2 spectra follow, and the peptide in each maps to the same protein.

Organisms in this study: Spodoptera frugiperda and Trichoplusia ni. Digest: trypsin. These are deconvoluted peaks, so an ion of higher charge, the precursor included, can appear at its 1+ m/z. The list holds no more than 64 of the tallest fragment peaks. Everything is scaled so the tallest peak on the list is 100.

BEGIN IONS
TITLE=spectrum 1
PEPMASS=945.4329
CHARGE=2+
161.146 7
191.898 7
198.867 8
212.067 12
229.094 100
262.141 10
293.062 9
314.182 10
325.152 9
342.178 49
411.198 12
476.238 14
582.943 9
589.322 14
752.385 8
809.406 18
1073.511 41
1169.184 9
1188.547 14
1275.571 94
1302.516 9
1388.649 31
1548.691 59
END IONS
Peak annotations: 262.141 [y2+]; 476.238 [y4+]; 589.322 [y5+]; 752.385 [y6+]; 809.406 [y7+]; 1073.511 [y9+]; 1188.547 [y10+]; 1275.571 [y11+]; 1388.649 [y12+]; 1548.691 [y13+]; 229.094 [b2+]; 342.178 [b3+]; 212.067 [b2-NH3+]; 325.152 [b3-NH3+]; 314.182 [a3+]
Sequences that fit:
- NNIC(cam)ISDTYGYLDVDK: 0.99

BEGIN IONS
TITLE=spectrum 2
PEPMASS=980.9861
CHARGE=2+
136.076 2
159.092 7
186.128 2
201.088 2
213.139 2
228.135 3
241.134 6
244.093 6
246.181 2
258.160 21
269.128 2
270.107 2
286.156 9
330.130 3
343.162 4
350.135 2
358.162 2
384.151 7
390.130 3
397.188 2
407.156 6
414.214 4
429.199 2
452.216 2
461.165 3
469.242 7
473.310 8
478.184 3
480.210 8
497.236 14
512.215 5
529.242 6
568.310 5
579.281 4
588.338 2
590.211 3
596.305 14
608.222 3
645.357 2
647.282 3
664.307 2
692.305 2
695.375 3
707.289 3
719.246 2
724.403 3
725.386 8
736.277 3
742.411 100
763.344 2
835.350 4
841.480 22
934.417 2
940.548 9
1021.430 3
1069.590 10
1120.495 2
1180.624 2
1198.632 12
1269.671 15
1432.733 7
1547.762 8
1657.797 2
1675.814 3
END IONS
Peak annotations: 246.181 [y2+]; 473.310 [y4+]; 588.338 [y5+]; 645.357 [y6+]; 742.411 [y7+]; 841.480 [y8+]; 940.548 [y9+]; 1069.590 [y10+]; 1198.632 [y11+]; 1269.671 [y12+]; 1432.733 [y13+]; 1547.762 [y14+]; 1675.814 [y15+]; 286.156 [b2+]; 414.214 [b3+]; 529.242 [b4+]; 692.305 [b5+]; 763.344 [b6+]; 1021.430 [b8+]; 1120.495 [b9+]; 724.403 [y7-H2O+]; 725.386 [y7-NH3+]; 1180.624 [y11-H2O+]; 1657.797 [y15-H2O+]; 397.188 [b3-NH3+]; 512.215 [b4-NH3+]; 258.160 [a2+]; 664.307 [a5+]; 201.088 [internal AE]; 228.135 [internal VQ]; 244.093 [internal QD]; 270.107 [internal PGD]; 330.130 [internal AEE]; 343.162 [internal VQD]; 350.135 [internal DYA]; 358.162 [internal EEV]; 384.151 [internal PGDN]; 407.156 [internal QDY]; 429.199 [internal AEEV]; 497.236 [internal PGDNL]; 596.305 [internal PGDNLV]; 136.076 [imm. Y]; 159.092 [imm. W]
Sequences that fit:
- WVQDYAEEVVPGDNLVK: 0.99

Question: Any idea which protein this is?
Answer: Sulfide:quinone oxidoreductase, mitochondrial (LOC113494746, A0A7E5VLC4, Trichoplusia ni).

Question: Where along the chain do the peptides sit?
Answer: WVQDYAEEVVPGDNLVK (100-116), NNICISDTYGYLDVDK (304-319).

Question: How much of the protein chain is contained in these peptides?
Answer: They cover 33 of 810 residues (4%).